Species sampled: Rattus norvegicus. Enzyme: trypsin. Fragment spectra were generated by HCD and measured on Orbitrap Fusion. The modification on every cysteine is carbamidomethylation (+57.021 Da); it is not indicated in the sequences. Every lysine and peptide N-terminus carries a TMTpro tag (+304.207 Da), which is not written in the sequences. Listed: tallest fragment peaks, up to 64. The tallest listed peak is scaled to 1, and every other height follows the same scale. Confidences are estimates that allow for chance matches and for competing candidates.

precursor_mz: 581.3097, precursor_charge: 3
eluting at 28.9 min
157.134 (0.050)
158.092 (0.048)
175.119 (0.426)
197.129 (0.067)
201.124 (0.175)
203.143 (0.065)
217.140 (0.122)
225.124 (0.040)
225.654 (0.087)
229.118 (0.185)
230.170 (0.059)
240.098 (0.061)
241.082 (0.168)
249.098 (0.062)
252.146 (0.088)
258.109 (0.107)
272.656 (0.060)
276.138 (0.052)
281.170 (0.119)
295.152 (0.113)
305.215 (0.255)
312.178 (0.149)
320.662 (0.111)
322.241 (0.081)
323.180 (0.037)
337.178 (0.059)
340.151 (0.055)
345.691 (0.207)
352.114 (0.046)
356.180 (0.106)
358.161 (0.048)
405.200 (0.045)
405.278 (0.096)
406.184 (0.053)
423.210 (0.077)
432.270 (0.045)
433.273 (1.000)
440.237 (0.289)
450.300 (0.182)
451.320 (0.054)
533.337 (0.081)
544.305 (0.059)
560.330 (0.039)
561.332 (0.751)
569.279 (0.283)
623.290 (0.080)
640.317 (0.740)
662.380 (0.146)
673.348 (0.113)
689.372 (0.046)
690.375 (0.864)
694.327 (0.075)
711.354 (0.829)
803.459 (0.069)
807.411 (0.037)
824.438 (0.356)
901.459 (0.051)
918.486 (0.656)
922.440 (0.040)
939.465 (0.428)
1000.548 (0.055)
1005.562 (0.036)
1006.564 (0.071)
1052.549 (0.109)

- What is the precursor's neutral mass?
  First m/z − 1.00728, then × 3: 1740.907 Da.

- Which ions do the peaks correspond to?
  433.273	b1
690.375	b3
711.354	y6
561.332	b2
640.317	y5
918.486	b5
939.465	y8
175.119	y1
824.438	y7
440.237	y3
569.279	y4
305.215	whole tag
229.118	internal LD
201.124	internal LD-28
312.178	y2
662.380	a3
673.348	b3-17
295.152	y2-17
320.662	y5^2
1052.549	y9
258.109	internal QE
356.180	y6^2
405.278	a1
533.337	a2
623.290	y5-17
423.210	y3-17
694.327	y6-17
803.459	b4
240.098	internal QE-18
544.305	b2-17
340.151	internal ELD-18
276.138	y4-18^2
901.459	b5-17
358.161	internal ELD
158.092	y1-17
922.440	y8-17
807.411	y7-17

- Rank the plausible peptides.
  {"QQELDLAAEQHR": "99%"}

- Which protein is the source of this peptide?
  Triple functional domain protein (Trio, F1M0Z1), residues 889 to 900.

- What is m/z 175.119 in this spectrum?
  m/z 175.119 is y1: the last residue (R), charge 1+.

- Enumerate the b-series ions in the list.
  b1, b2, b3, b4 and b5.